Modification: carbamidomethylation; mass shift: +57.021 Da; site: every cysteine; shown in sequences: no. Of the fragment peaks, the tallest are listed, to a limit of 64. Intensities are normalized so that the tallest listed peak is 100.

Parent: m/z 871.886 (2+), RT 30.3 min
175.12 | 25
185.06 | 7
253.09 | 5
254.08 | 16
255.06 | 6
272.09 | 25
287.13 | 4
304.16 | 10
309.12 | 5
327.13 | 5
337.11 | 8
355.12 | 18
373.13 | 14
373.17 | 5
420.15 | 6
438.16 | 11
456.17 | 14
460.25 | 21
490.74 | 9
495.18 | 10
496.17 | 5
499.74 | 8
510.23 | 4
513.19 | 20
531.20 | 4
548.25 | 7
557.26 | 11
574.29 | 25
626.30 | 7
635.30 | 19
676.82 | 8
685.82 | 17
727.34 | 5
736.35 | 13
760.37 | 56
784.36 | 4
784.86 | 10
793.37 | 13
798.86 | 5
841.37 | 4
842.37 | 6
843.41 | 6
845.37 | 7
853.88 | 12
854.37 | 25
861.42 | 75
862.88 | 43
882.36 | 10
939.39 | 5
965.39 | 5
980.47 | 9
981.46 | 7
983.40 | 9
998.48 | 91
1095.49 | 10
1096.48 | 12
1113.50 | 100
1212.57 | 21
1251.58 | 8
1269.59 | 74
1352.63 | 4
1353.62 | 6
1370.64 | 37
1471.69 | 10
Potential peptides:
* [Acetyl]-DNTTGVDHTWNGVER - probable, 90%
Modified residues: acetylation on the N-terminus
Molecular formula: C72H107N23O28
Calculated mass: 1741.7656 Da
Backbone bonds with an ion: 13 of 14
Protein match: TonB-dependent receptor (Fjoh_1260, A5FKG9)
Protein's organism: Flavobacterium johnsoniae
Fragment matches:
175.12 | 25 <y1>
185.06 | 7 <?>
253.09 | 5 <internal-DH>
254.08 | 16 <b2-H2O>
255.06 | 6 <b2-NH3>
272.09 | 25 <b2>
287.13 | 4 <y2-NH3>
304.16 | 10 <y2>
309.12 | 5 <?>
327.13 | 5 <?>
337.11 | 8 <?>
355.12 | 18 <b3-H2O>
373.13 | 14 <b3>
373.17 | 5 <internal-TGVD>
420.15 | 6 <?>
438.16 | 11 <?>
456.17 | 14 <b4-H2O>
460.25 | 21 <y4>
490.74 | 9 <y8-H2O++>
495.18 | 10 <?>
496.17 | 5 <?>
499.74 | 8 <y8++>
510.23 | 4 <?>
513.19 | 20 <b5-H2O>
531.20 | 4 <b5>
548.25 | 7 <y9-H2O++>
557.26 | 11 <y9++>
574.29 | 25 <y5>
626.30 | 7 <y11-H2O++>
635.30 | 19 <y11++>
676.82 | 8 <y12-H2O++>
685.82 | 17 <y12++>
727.34 | 5 <y13-H2O++>
736.35 | 13 <y13++>
760.37 | 56 <y6>
784.36 | 4 <y14-H2O++>
784.86 | 10 <y14-NH3++>
793.37 | 13 <y14++>
798.86 | 5 <?>
841.37 | 4 <?>
842.37 | 6 <?>
843.41 | 6 <y7-H2O>
845.37 | 7 <?>
853.88 | 12 <?>
854.37 | 25 <?>
861.42 | 75 <y7>
862.88 | 43 <parent-H2O++>
882.36 | 10 <b8>
939.39 | 5 <?>
965.39 | 5 <b9-H2O>
980.47 | 9 <y8-H2O>
981.46 | 7 <y8-NH3>
983.40 | 9 <b9>
998.48 | 91 <y8>
1095.49 | 10 <y9-H2O>
1096.48 | 12 <y9-NH3>
1113.50 | 100 <y9>
1212.57 | 21 <y10>
1251.58 | 8 <y11-H2O>
1269.59 | 74 <y11>
1352.63 | 4 <y12-H2O>
1353.62 | 6 <y12-NH3>
1370.64 | 37 <y12>
1471.69 | 10 <y13>

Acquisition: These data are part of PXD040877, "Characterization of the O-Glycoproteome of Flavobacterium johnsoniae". The specimen is from Flavobacterium johnsoniae UW101. The sample: strain: UW101; extract: SDS-PAGE gel bands, trypsin digest. Protein cleavage by trypsin. Instrument = Orbitrap Fusion Lumos.